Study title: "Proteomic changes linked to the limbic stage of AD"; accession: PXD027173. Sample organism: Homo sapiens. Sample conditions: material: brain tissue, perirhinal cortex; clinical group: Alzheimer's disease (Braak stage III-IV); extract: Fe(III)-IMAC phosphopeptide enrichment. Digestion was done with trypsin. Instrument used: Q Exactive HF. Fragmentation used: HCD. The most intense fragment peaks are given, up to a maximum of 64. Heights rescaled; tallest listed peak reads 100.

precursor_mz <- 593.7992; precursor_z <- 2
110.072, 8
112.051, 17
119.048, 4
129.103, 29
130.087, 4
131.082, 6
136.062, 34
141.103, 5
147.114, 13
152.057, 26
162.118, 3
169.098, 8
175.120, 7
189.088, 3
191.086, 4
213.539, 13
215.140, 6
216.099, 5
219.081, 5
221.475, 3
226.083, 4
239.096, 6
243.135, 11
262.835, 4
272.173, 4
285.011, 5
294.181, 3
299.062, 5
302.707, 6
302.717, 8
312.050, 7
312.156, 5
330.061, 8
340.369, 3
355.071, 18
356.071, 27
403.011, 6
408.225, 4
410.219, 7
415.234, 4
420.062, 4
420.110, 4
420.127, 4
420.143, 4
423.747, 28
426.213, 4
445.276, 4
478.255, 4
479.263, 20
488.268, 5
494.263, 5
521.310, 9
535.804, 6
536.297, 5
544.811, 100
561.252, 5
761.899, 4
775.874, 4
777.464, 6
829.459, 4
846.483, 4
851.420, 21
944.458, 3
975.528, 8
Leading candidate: IES(ph)QKLNFK (99%)
Modified residues: phosphorylation on S3; Calculated monoisotopic mass: 1185.5795 Da; Error: +3.7 ppm; Share of listed intensity explained: 39%; Bonds covered: 6 of 8; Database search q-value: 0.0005; Organism: Homo sapiens; Precursor neutral mass: 1185.584 Da; Order taken from the database: I1-E2, Q4-K5
Ion assignments: {"y1 +K": 147.114, "y2 +F": 294.181, "y3 +N": 408.225, "y4 +L": 521.310, "y6 +QK": 777.464, "y7 +S(ph)": 944.458, "b2 +IE": 243.135, "y1-18": 129.103, "y1-17": 130.087, "y7-98": 846.483, "y7-98^2+": 423.747, "y8-98": 975.528, "y8-98^2+": 488.268, "b3-98": 312.156, "a2": 215.140, "prec-98^2+": 544.811}